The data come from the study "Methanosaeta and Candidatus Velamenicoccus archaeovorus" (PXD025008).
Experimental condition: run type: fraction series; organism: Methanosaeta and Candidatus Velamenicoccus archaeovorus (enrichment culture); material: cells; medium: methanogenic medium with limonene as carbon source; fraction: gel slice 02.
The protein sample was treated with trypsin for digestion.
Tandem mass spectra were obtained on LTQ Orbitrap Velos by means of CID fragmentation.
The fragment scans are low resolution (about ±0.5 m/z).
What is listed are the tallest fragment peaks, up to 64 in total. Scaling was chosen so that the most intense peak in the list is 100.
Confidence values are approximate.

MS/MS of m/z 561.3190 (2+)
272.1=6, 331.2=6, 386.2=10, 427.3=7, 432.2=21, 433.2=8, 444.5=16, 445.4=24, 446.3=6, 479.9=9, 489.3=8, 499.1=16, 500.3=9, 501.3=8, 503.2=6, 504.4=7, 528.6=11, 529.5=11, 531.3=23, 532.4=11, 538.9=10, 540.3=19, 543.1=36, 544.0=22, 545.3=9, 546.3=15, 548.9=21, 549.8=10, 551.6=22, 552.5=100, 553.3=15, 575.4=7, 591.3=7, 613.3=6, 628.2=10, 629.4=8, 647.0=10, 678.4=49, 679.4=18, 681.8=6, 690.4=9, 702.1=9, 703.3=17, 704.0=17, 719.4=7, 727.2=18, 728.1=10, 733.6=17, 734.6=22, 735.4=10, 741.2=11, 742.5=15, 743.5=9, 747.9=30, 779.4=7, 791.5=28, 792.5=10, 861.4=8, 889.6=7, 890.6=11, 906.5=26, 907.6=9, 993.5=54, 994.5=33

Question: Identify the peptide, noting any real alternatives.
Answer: KSDIFVSLGR, probability 0.99

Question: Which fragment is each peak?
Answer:
331.2 b3
427.3 b4-NH3
432.2 y4
433.2 y4 isotope
531.3 y5
532.4 y5 isotope
552.5 prec-H2O++
591.3 b5
678.4 y6
679.4 y6 isotope
690.4 b6
791.5 y7
792.5 y7 isotope
889.6 y8-NH3
890.6 b8
906.5 y8
907.6 y8 isotope
993.5 y9
994.5 y9 isotope

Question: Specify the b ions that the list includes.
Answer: b3, b5, b6 and b8.

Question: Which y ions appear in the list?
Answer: y4, y5, y6, y7, y8 and y9.

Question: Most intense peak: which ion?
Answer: It is prec-H2O++ at m/z 552.5: the whole peptide after loss of water.

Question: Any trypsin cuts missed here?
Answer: 1, after K1.